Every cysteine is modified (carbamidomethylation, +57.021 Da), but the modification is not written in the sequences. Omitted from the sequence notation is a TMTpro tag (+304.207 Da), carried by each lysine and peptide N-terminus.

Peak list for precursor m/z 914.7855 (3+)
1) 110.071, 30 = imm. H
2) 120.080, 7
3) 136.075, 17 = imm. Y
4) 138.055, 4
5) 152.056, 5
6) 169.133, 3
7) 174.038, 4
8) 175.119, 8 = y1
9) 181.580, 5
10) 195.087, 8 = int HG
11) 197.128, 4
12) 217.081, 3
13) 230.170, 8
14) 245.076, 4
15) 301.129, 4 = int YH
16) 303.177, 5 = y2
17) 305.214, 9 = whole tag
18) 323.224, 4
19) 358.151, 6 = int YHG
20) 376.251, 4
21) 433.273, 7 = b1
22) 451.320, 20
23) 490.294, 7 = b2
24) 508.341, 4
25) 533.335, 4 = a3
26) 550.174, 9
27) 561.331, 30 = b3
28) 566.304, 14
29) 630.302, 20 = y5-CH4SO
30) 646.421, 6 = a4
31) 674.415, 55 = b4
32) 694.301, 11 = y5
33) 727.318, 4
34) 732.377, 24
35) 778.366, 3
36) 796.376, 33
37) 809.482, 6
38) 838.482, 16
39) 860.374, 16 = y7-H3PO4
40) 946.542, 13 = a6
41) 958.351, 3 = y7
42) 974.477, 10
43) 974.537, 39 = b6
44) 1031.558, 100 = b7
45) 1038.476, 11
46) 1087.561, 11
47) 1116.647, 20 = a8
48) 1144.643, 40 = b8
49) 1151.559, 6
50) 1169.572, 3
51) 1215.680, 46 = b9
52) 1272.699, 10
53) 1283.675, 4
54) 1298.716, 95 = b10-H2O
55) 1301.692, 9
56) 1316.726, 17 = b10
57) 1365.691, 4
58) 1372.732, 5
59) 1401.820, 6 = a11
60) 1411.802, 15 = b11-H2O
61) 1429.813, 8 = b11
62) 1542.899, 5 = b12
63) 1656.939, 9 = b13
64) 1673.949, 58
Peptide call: QGAIYHGLATLLNQPS(ph)PM(ox)M(ox)QR, 0.99
Elemental formula: C109[13C]7H190N31[15N]2O37PS2
Calculated mass: 2741.3355 Da
Matched intensity: 67%
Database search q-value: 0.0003
Protein match: Afadin (Afdn, Q9QZQ1)
Observed mass: 2741.335 Da
Residues whose order the peaks leave open: Y5-H6, P15-S16, P17-M19

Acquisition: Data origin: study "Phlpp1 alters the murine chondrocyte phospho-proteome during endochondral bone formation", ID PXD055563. The material is from Mus musculus. Experimental condition: material: chondrocytes; extract: phosphopeptide enriched (Fe-NTA); fraction: 02. The proteins underwent trypsin digestion. Data acquired on Orbitrap Fusion Lumos.